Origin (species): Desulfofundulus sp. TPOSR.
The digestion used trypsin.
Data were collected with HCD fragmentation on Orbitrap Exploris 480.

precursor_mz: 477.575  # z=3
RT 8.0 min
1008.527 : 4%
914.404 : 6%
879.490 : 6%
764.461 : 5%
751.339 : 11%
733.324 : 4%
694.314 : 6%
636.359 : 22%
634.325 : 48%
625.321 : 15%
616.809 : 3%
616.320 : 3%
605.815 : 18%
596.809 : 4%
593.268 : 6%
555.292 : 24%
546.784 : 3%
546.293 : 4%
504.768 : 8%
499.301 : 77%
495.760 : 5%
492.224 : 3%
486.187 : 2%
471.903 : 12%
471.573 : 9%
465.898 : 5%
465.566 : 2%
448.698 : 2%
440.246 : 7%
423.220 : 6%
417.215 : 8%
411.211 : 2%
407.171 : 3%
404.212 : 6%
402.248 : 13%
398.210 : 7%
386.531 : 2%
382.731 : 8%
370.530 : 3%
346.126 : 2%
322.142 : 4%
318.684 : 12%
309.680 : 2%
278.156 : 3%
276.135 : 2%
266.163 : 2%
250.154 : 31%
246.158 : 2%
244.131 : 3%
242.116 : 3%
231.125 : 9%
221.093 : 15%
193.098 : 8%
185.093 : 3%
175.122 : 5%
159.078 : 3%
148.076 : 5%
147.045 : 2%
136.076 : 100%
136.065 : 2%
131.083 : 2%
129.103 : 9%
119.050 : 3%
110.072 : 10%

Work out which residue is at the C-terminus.
Arginine [R].

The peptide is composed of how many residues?
Residues: 13.

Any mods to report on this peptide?
No modification to report.

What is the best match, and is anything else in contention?
YGTTEDKHPGVAR, 0.99

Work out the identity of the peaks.
136.076: imm Y | 499.301: y5+ | 634.325: y12++ | 250.154: y5++ | 555.292: y10++ | 636.359: y6+ | 605.815: y11++ | 221.093: b2+ | 625.321: y12-H2O++ | 402.248: y4+ | 471.903: p-NH3+++ | 318.684: y6++ | 110.072: imm H | 471.573: p-H2O+++ | 382.731: y7++ | 504.768: y9++ | 193.098: a2+ | 440.246: y8++ | 404.212: y11+++ | 914.404: b8-H2O+ | 879.490: y8+ | 423.220: y12+++ | 175.122: y1+ | 495.760: y9-H2O++ | 764.461: y7+ | 596.809: y11-H2O++ | 322.142: b3+ | 1008.527: y9+ | 370.530: y10+++ | 244.131: int(DK) | 159.078: int(GT) | 546.784: y10-NH3++ | 346.126: int(TED) | 131.083: int(GT-CO) | 266.163: int(KH) | 246.158: y2+